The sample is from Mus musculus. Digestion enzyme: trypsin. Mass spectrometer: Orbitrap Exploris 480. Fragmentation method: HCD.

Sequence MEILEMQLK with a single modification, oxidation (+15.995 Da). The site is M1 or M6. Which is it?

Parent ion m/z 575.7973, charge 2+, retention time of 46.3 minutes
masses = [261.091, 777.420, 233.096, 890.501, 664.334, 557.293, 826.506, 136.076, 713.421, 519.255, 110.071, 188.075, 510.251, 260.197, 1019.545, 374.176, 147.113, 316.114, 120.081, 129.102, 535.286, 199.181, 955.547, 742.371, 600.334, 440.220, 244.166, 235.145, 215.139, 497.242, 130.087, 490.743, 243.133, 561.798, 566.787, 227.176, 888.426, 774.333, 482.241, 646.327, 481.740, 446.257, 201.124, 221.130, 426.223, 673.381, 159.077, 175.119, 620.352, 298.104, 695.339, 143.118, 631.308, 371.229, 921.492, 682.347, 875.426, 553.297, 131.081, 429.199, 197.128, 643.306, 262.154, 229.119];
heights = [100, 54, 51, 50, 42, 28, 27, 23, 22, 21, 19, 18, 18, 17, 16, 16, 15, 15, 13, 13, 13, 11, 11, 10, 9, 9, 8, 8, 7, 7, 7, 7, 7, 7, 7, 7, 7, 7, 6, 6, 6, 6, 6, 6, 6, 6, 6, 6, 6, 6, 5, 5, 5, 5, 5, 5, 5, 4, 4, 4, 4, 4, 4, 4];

The residue carrying it is M6: MEILEM[+15.9949]QLK. Checked against b2 at 261.091, y6 at 777.420 and y7 at 890.501: M6 fits, no fit for M1.

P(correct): 99%
Peak annotations: 261.09 (b2); 777.42 (y6); 233.10 (a2); 890.50 (y7); 664.33 (y5); 826.51 (y7-CH4SO); 713.42 (y6-CH4SO); 260.20 (y2); 1019.55 (y8); 374.18 (b3); 147.11 (y1); 129.10 (y1-H2O); 535.29 (y4); 199.18 (int(IL-CO)); 955.55 (y8-CH4SO); 600.33 (y5-CH4SO); 215.14 (int(EI-CO)); 130.09 (y1-NH3); 243.13 (int(EI)); 566.79 (precursor-H2O(2+)); 227.18 (int(IL)); 646.33 (y5-H2O); 371.23 (y3-NH3)